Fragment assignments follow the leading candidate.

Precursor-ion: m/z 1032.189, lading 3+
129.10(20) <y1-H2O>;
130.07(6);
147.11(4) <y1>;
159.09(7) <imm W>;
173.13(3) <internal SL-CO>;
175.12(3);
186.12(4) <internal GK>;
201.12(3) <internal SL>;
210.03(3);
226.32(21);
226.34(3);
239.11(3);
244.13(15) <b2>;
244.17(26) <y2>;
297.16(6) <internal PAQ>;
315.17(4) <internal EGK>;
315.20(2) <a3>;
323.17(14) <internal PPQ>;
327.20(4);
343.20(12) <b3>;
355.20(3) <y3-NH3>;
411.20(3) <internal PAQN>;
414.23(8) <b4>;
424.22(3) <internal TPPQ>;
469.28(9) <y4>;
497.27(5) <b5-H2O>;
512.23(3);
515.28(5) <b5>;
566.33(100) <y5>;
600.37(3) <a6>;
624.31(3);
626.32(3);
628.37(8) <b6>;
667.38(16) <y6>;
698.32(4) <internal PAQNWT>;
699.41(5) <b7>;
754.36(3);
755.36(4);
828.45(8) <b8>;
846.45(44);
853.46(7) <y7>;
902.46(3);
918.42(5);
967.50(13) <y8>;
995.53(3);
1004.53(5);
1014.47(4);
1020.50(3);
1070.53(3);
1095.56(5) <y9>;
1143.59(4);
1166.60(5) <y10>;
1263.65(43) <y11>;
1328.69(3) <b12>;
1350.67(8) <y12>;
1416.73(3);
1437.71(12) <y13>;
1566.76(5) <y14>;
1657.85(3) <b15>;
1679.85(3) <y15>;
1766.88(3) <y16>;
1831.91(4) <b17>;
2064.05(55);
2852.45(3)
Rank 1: DKVATLAEGKEWSLESSPAQNWTPPQPK [0.99]
Modifications: none | Chemical formula: C138H212N36O45 | Calculated mass: 3093.5407 Da | Explained intensity: 68% | Backbone bonds with an ion: 22 of 27 | Taxon: Rattus norvegicus | Precursor neutral mass: 3093.545 Da | Order not shown by the fragments: D1-K2, G9-W12, P25-Q26

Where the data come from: The analysed material came from Rattus norvegicus. Visual cortex homogenized in 8 M urea, reduced, alkylated, trypsin digested, C18 cleanup; nanoLC on PepMap Neo C18 with Orbitrap Exploris 480, positive mode, DDA (90 min gradient) and DIA (60 min, variable 8 m/z windows). The peptides result from digestion with trypsin. Acquisition was done on Orbitrap Exploris 480.